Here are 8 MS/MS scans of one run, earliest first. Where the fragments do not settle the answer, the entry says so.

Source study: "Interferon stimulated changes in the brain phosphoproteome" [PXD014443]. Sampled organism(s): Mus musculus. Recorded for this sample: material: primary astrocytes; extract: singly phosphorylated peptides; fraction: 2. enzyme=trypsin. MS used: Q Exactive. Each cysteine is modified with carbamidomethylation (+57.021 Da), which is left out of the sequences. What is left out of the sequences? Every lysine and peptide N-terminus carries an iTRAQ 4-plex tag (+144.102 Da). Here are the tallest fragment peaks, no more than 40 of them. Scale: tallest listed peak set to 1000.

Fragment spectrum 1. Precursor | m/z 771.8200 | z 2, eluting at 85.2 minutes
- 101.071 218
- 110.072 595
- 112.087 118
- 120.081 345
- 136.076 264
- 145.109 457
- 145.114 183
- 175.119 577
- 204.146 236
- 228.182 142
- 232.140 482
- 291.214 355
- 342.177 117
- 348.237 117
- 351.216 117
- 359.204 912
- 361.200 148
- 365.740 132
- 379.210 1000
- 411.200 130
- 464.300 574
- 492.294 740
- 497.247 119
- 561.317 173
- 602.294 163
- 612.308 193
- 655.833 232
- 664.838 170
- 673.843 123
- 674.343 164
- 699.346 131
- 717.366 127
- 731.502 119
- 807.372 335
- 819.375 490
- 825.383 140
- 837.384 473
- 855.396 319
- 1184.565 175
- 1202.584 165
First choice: SFIS[Phospho]SSPSS[Phospho]PSR (confidence 0.45); alternatively SFISS[Phospho]SPSS[Phospho]PSR (confidence 0.25); alternatively SFISSS[Phospho]PSS[Phospho]PSR (confidence 0.10); alternatively SFIS[Phospho]SSPS[Phospho]SPSR (confidence 0.05); alternatively other (confidence 0.15)
These differ only in where the modification sits.
Peak labels (first sequence):
- 101.071 218 unassigned
- 110.072 595 unassigned
- 112.087 118 imm. R-NH3
- 120.081 345 imm. F
- 136.076 264 unassigned
- 145.109 457 cleaved tag
- 145.114 183 unassigned
- 175.119 577 y_1
- 204.146 236 a_1
- 228.182 142 unassigned
- 232.140 482 b_1
- 291.214 355 unassigned
- 342.177 117 y_3-NH3
- 348.237 117 unassigned
- 351.216 117 a_2
- 359.204 912 y_3
- 361.200 148 b_2-H2O
- 365.740 132 unassigned
- 379.210 1000 b_2
- 411.200 130 unassigned
- 464.300 574 a_3
- 492.294 740 b_3
- 497.247 119 unassigned
- 561.317 173 b_4-H3PO4
- 602.294 163 unassigned
- 612.308 193 y_6-H3PO4
- 655.833 232 unassigned
- 664.838 170 unassigned
- 673.843 123 unassigned
- 674.343 164 unassigned
- 699.346 131 y_7-H3PO4
- 717.366 127 unassigned
- 731.502 119 unassigned
- 807.372 335 unassigned
- 819.375 490 unassigned
- 825.383 140 unassigned
- 837.384 473 unassigned
- 855.396 319 unassigned
- 1184.565 175 unassigned
- 1202.584 165 unassigned

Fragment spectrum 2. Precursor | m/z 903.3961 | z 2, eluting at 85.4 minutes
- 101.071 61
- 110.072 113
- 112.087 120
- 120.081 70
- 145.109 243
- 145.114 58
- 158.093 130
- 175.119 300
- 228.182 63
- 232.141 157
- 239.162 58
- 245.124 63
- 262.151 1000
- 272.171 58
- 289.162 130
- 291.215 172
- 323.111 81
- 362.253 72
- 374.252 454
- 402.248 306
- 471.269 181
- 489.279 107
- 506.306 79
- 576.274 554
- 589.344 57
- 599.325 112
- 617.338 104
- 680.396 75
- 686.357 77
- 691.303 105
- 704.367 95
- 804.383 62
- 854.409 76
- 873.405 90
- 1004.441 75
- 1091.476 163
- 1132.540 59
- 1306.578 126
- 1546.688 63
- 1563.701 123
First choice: SGLSQSMS[Phospho]IDAQDSR (confidence 0.99)
Peak labels:
- 101.071 61 imm. Q
- 110.072 113 unassigned
- 112.087 120 imm. R-NH3
- 120.081 70 unassigned
- 145.109 243 cleaved tag
- 145.114 58 unassigned
- 158.093 130 y_1-NH3
- 175.119 300 y_1
- 228.182 63 unassigned
- 232.141 157 b_1
- 239.162 58 unassigned
- 245.124 63 y_2-NH3
- 262.151 1000 y_2
- 272.171 58 unassigned
- 289.162 130 b_2
- 291.215 172 unassigned
- 323.111 81 unassigned
- 362.253 72 unassigned
- 374.252 454 a_3
- 402.248 306 b_3
- 471.269 181 b_4-H2O
- 489.279 107 b_4
- 506.306 79 unassigned
- 576.274 554 y_5
- 589.344 57 a_5
- 599.325 112 b_5-H2O
- 617.338 104 b_5
- 680.396 75 unassigned
- 686.357 77 b_6-H2O
- 691.303 105 y_6
- 704.367 95 b_6
- 804.383 62 y_7
- 854.409 76 parent-H3PO4 2+
- 873.405 90 y_8-H3PO4
- 1004.441 75 y_9-H3PO4
- 1091.476 163 y_10-H3PO4
- 1132.540 59 b_10-H3PO4
- 1306.578 126 y_12-H3PO4
- 1546.688 63 unassigned
- 1563.701 123 unassigned

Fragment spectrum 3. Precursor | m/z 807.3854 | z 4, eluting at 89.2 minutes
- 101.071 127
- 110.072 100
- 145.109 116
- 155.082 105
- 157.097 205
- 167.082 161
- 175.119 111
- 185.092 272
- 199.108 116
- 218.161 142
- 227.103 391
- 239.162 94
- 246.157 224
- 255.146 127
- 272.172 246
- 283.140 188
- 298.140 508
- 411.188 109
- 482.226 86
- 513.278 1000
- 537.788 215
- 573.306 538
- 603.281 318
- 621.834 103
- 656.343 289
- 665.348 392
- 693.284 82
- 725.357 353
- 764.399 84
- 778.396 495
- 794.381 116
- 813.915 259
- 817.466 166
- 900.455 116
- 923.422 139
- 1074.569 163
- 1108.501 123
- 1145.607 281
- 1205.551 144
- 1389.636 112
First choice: TPSKDQEAPSPEALPSPGQES[Phospho]PDGPSPR (confidence 0.99)
Peak labels:
- 101.071 127 imm. Q
- 110.072 100 unassigned
- 145.109 116 cleaved tag
- 155.082 105 int PG
- 157.097 205 int PS-CO
- 167.082 161 int PS-H2O
- 175.119 111 y_1
- 185.092 272 int PS
- 199.108 116 int PE-CO
- 218.161 142 a_1
- 227.103 391 int PE
- 239.162 94 unassigned
- 246.157 224 b_1
- 255.146 127 y_2-NH3
- 272.172 246 y_2
- 283.140 188 int PGQ
- 298.140 508 int EAP
- 411.188 109 int PSPE
- 482.226 86 int PSPEA
- 513.278 1000 y_5
- 537.788 215 b_7 2+
- 573.306 538 b_8 2+
- 603.281 318 y_12-H3PO4 2+
- 621.834 103 b_9 2+
- 656.343 289 b_10-H2O 2+
- 665.348 392 b_10 2+
- 693.284 82 unassigned
- 725.357 353 y_7
- 764.399 84 unassigned
- 778.396 495 b_12 2+
- 794.381 116 y_8-H3PO4
- 813.915 259 b_13 2+
- 817.466 166 b_5
- 900.455 116 unassigned
- 923.422 139 y_9-H3PO4
- 1074.569 163 b_7
- 1108.501 123 y_11-H3PO4
- 1145.607 281 b_8
- 1205.551 144 unassigned
- 1389.636 112 y_14-H3PO4

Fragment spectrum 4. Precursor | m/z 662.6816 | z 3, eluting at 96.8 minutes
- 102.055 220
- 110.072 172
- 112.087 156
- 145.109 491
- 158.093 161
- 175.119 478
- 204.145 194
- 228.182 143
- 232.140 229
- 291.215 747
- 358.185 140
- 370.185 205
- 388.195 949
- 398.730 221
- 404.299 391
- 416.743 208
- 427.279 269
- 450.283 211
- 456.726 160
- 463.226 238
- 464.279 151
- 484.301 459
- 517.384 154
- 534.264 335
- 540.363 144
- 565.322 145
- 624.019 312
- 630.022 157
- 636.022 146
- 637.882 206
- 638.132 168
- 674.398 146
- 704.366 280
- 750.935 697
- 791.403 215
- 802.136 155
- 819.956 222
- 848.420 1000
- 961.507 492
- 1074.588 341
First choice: SSS[Phospho]PGKLLGSGLAGGSSR (confidence 0.80); alternatively SS[Phospho]SPGKLLGSGLAGGSSR (confidence 0.15)
These differ only in where the modification sits.
Peak labels (first sequence):
- 102.055 220 unassigned
- 110.072 172 unassigned
- 112.087 156 imm. R-NH3
- 145.109 491 cleaved tag
- 158.093 161 y_1-NH3
- 175.119 478 y_1
- 204.145 194 a_1
- 228.182 143 unassigned
- 232.140 229 b_1
- 291.215 747 unassigned
- 358.185 140 unassigned
- 370.185 205 unassigned
- 388.195 949 b_3-H3PO4
- 398.730 221 unassigned
- 404.299 391 unassigned
- 416.743 208 unassigned
- 427.279 269 int PGK
- 450.283 211 unassigned
- 456.726 160 b_6 2+
- 463.226 238 y_5
- 464.279 151 b_7-H3PO4 2+
- 484.301 459 unassigned
- 517.384 154 unassigned
- 534.264 335 y_6
- 540.363 144 int PGKL
- 565.322 145 unassigned
- 624.019 312 unassigned
- 630.022 157 parent-H3PO4 3+
- 636.022 146 unassigned
- 637.882 206 unassigned
- 638.132 168 unassigned
- 674.398 146 unassigned
- 704.366 280 y_8
- 750.935 697 y_15 2+
- 791.403 215 y_9
- 802.136 155 unassigned
- 819.956 222 unassigned
- 848.420 1000 y_10
- 961.507 492 y_11
- 1074.588 341 y_12

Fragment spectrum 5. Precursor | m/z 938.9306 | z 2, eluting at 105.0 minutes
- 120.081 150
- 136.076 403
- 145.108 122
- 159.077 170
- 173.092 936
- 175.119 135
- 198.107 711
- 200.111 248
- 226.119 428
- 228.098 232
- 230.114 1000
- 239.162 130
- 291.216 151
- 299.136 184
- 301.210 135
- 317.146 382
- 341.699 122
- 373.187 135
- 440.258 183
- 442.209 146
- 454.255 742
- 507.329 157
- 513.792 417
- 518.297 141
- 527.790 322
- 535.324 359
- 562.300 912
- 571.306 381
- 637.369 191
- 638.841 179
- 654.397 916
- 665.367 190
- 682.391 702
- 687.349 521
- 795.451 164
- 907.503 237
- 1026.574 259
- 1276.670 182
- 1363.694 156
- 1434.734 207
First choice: RPHFPQFSYS[Phospho]ASGTA (confidence 0.60); alternatively RPHFPQFSYSASGT[Phospho]A (confidence 0.25); alternatively RPHFPQFS[Phospho]YSASGTA (confidence 0.10)
These differ only in where the modification sits.
Peak labels (first sequence):
- 120.081 150 imm. F
- 136.076 403 imm. Y
- 145.108 122 cleaved tag
- 159.077 170 int AS
- 173.092 936 y_2-H2O
- 175.119 135 unassigned
- 198.107 711 unassigned
- 200.111 248 unassigned
- 226.119 428 int PQ
- 228.098 232 unassigned
- 230.114 1000 y_3-H2O
- 239.162 130 unassigned
- 291.216 151 unassigned
- 299.136 184 unassigned
- 301.210 135 b_1
- 317.146 382 y_4-H2O
- 341.699 122 unassigned
- 373.187 135 int FPQ
- 440.258 183 unassigned
- 442.209 146 unassigned
- 454.255 742 unassigned
- 507.329 157 a_3
- 513.792 417 unassigned
- 518.297 141 b_3-NH3
- 527.790 322 b_7 2+
- 535.324 359 b_3
- 562.300 912 b_8-H2O 2+
- 571.306 381 b_8 2+
- 637.369 191 unassigned
- 638.841 179 unassigned
- 654.397 916 a_4
- 665.367 190 b_4-NH3
- 682.391 702 b_4
- 687.349 521 b_10-H3PO4 2+
- 795.451 164 unassigned
- 907.503 237 b_6
- 1026.574 259 unassigned
- 1276.670 182 unassigned
- 1363.694 156 unassigned
- 1434.734 207 unassigned

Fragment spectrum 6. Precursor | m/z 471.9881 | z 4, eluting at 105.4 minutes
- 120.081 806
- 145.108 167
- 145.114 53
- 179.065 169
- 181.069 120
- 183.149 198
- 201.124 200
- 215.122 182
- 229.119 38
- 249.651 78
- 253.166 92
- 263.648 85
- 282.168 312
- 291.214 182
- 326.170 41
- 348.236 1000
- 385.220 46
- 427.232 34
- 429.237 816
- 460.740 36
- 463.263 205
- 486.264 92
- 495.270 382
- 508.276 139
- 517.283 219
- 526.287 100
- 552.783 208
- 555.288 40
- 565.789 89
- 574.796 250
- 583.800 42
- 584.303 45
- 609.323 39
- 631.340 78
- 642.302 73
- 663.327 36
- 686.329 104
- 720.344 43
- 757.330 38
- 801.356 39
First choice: HFPLDLRTS[Phospho]MDGK (confidence 0.65); alternatively HFPLDLRT[Phospho]SMDGK (confidence 0.35)
These differ only in where the modification sits.
Peak labels (first sequence):
- 120.081 806 imm. F
- 145.108 167 cleaved tag
- 145.114 53 unassigned
- 179.065 169 unassigned
- 181.069 120 unassigned
- 183.149 198 unassigned
- 201.124 200 int LD-CO
- 215.122 182 b_2 2+
- 229.119 38 int LD
- 249.651 78 unassigned
- 253.166 92 unassigned
- 263.648 85 b_3 2+
- 282.168 312 b_1
- 291.214 182 y_1
- 326.170 41 int PLD
- 348.236 1000 y_2
- 385.220 46 int DLR
- 427.232 34 unassigned
- 429.237 816 b_2
- 460.740 36 y_7-H3PO4 2+
- 463.263 205 y_3
- 486.264 92 int DLRT
- 495.270 382 unassigned
- 508.276 139 b_3-H2O
- 517.283 219 y_8-H3PO4 2+
- 526.287 100 b_3
- 552.783 208 unassigned
- 555.288 40 unassigned
- 565.789 89 unassigned
- 574.796 250 y_9-H3PO4 2+
- 583.800 42 unassigned
- 584.303 45 unassigned
- 609.323 39 unassigned
- 631.340 78 y_10-H3PO4 2+
- 642.302 73 unassigned
- 663.327 36 y_5-H3PO4
- 686.329 104 unassigned
- 720.344 43 y_11-NH3 2+
- 757.330 38 unassigned
- 801.356 39 unassigned

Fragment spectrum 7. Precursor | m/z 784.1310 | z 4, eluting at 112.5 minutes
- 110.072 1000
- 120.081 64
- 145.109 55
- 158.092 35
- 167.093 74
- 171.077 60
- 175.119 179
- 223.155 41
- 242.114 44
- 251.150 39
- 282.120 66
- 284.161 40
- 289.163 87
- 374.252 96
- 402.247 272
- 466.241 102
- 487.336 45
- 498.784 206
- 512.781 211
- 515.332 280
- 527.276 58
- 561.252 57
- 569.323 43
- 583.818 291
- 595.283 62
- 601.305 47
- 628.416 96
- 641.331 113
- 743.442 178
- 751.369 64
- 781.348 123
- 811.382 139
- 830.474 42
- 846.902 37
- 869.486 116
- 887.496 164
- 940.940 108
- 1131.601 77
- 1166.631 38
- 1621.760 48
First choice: GSIILDSGHLSTASSS[Phospho]DDLKGEEGSFR (confidence 0.25); alternatively GSIILDSGHLSTASS[Phospho]SDDLKGEEGSFR (confidence 0.25); alternatively GSIILDSGHLSTAS[Phospho]SSDDLKGEEGSFR (confidence 0.25); alternatively GSIILDSGHLS[Phospho]TASSSDDLKGEEGSFR (confidence 0.15); alternatively other (confidence 0.10)
These differ only in where the modification sits.
Peak labels (first sequence):
- 110.072 1000 imm. H
- 120.081 64 imm. F
- 145.109 55 cleaved tag
- 158.092 35 y_1-NH3
- 167.093 74 unassigned
- 171.077 60 unassigned
- 175.119 179 y_1
- 223.155 41 int HL-CO
- 242.114 44 unassigned
- 251.150 39 int HL
- 282.120 66 int SGH
- 284.161 40 unassigned
- 289.163 87 b_2
- 374.252 96 a_3
- 402.247 272 b_3
- 466.241 102 y_4
- 487.336 45 a_4
- 498.784 206 unassigned
- 512.781 211 b_9 2+
- 515.332 280 b_4
- 527.276 58 y_8 2+
- 561.252 57 unassigned
- 569.323 43 b_10 2+
- 583.818 291 y_9 2+
- 595.283 62 y_5
- 601.305 47 unassigned
- 628.416 96 b_5
- 641.331 113 y_10 2+
- 743.442 178 b_6
- 751.369 64 unassigned
- 781.348 123 y_7
- 811.382 139 unassigned
- 830.474 42 b_7
- 846.902 37 unassigned
- 869.486 116 b_8-H2O
- 887.496 164 b_8
- 940.940 108 unassigned
- 1131.601 77 unassigned
- 1166.631 38 y_9
- 1621.760 48 unassigned

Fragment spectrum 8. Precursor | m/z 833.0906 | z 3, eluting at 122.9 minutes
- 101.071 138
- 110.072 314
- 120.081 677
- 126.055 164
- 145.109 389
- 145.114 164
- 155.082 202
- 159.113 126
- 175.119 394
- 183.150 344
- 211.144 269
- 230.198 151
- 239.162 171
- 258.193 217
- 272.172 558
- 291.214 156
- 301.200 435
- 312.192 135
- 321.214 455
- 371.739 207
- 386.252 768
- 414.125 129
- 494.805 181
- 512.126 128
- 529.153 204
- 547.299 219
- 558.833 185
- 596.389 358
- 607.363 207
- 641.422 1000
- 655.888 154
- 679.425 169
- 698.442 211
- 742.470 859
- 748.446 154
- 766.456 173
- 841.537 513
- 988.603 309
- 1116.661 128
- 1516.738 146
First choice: LQPLTSVDS[Phospho]DNDFVTPKPR (confidence 0.45); alternatively LQPLTS[Phospho]VDSDNDFVTPKPR (confidence 0.35); alternatively LQPLT[Phospho]SVDSDNDFVTPKPR (confidence 0.15)
These differ only in where the modification sits.
Peak labels (first sequence):
- 101.071 138 imm. Q
- 110.072 314 unassigned
- 120.081 677 imm. F
- 126.055 164 unassigned
- 145.109 389 cleaved tag
- 145.114 164 unassigned
- 155.082 202 unassigned
- 159.113 126 unassigned
- 175.119 394 y_1
- 183.150 344 int PL-CO
- 211.144 269 int PL
- 230.198 151 a_1
- 239.162 171 unassigned
- 258.193 217 b_1
- 272.172 558 y_2
- 291.214 156 unassigned
- 301.200 435 unassigned
- 312.192 135 int PLT
- 321.214 455 y_4 2+
- 371.739 207 y_5 2+
- 386.252 768 b_2
- 414.125 129 unassigned
- 494.805 181 y_7 2+
- 512.126 128 unassigned
- 529.153 204 unassigned
- 547.299 219 unassigned
- 558.833 185 unassigned
- 596.389 358 b_4
- 607.363 207 unassigned
- 641.422 1000 y_4
- 655.888 154 unassigned
- 679.425 169 b_5-H2O
- 698.442 211 unassigned
- 742.470 859 y_5
- 748.446 154 unassigned
- 766.456 173 b_6-H2O
- 841.537 513 y_6
- 988.603 309 y_7
- 1116.661 128 unassigned
- 1516.738 146 unassigned